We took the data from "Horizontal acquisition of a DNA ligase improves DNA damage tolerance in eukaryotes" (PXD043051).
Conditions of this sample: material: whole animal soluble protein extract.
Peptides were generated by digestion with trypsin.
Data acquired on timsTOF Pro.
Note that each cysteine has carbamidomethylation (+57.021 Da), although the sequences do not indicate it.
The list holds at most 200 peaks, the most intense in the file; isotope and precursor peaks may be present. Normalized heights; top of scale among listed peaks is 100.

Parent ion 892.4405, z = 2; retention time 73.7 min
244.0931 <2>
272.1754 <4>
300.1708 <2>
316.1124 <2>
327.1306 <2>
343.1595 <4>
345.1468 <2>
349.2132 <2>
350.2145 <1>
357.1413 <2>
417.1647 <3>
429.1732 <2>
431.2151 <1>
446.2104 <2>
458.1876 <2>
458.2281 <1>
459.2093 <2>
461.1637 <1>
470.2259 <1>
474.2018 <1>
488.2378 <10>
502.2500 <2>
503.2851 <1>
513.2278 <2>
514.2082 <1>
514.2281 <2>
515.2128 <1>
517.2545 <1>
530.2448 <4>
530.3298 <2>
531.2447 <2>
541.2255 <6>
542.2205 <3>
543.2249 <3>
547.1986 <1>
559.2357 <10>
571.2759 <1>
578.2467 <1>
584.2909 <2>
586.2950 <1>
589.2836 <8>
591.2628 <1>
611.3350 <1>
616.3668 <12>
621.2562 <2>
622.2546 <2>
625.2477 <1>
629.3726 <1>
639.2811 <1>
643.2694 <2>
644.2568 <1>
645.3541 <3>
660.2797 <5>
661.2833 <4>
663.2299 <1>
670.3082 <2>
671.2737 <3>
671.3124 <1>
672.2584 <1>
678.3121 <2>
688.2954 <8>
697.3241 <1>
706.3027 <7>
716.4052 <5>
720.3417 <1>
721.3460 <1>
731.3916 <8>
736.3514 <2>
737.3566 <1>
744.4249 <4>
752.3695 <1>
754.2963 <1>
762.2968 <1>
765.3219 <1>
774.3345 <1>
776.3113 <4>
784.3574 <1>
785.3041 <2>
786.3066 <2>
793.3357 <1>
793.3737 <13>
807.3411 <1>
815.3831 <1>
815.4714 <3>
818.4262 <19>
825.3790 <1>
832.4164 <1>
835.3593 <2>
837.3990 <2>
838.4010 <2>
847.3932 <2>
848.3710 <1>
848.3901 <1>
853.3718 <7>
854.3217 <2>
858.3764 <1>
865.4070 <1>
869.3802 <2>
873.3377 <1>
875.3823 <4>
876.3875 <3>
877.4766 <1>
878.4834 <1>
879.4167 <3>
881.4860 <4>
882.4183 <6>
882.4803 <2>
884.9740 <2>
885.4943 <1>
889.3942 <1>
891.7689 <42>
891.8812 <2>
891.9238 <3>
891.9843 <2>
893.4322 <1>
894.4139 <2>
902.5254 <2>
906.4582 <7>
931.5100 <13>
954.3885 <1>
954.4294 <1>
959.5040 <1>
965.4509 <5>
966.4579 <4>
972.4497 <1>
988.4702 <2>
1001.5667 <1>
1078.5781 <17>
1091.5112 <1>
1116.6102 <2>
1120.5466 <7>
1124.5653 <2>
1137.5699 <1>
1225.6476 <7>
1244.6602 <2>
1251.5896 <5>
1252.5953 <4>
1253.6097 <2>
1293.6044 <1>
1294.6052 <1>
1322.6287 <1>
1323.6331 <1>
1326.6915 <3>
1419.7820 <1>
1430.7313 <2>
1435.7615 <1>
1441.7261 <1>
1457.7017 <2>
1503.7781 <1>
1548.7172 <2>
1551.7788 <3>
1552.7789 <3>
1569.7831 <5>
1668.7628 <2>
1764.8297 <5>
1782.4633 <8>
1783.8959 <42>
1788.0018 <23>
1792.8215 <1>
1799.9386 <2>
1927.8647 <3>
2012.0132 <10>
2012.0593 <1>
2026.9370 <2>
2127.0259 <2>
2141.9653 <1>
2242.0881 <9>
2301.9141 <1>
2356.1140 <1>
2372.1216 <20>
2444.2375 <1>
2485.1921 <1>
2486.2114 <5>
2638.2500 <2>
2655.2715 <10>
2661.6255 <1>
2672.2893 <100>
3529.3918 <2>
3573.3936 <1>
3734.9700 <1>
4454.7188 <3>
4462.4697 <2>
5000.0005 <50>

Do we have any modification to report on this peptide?
No modifications to list.

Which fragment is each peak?
343.1595 b3, 458.1876 b4, 531.2447 a5, 541.2255 b5-H2O, 559.2357 b5, 616.3668 y6, 678.3121 a6, 688.2954 b6-H2O, 706.3027 b6, 731.3916 y7, 818.4262 y8, 825.3790 a7, 835.3593 b7-H2O, 853.3718 b7, 931.5100 y9, 1078.5781 y10, 1225.6476 y11, 1326.6915 y12, 1441.7261 y13, 1551.7788 y14-H2O, 1552.7789 y14-H2O M+1, 1569.7831 y14

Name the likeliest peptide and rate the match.
DVQDTFFLSDPAVTTK
Estimated confidence: 99%
Not ruled out: n/a

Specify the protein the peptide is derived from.
phenylalanine--tRNA ligase (EDS130_LOCUS26912, A0A814YI03, Adineta ricciae), residues 285 to 300 (not unique: other genes encoding it, 1).